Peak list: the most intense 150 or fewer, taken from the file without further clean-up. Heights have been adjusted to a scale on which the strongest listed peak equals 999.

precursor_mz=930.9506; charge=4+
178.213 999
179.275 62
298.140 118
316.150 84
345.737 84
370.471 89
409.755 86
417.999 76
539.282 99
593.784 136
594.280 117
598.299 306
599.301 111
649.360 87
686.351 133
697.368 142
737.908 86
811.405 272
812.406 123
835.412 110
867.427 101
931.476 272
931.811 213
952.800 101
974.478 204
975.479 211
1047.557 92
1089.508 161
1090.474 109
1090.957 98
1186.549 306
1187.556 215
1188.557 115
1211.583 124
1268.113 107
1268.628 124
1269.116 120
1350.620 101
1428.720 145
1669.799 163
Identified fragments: 598.30 y4, 697.37 y5 +V, 811.41 y6 +N, 974.48 y7 +Y, 1089.51 y8 +D, 1186.55 y9 +P, 593.78 y9 2+, 316.15 b3 +ESV, 867.43 b7, 1268.11 b21 2+, 298.14 b3-H2O, 539.28 b5-H2O, 686.35 b6-H2O, 594.28 y9 2+ M+1, 599.30 y4 M+1, 812.41 y6 M+1, 975.48 y7 M+1, 1187.56 y9 M+1, 1188.56 y9 M+2
Proposed sequence: ESVLQFYPK[GG]ANIVAYHDSIMNPDYNVEFFR
How sure: probable
Modifications: a diglycine remnant of ubiquitin on K9
Theoretical neutral mass: 3719.7719 Da
Mass error: +0.4 ppm
Matched intensity: 48%
Bond coverage: 8 of 29
Organism: Homo sapiens

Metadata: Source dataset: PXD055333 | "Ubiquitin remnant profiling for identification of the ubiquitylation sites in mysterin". Organism(s): Homo sapiens. Sample conditions: strain: HEK293T; material: cells; extract: K-ε-GG ubiquitin remnant peptide enrichment. Enzyme used for proteolysis: trypsin. Which instrument and fragmentation? Orbitrap Fusion Lumos and HCD.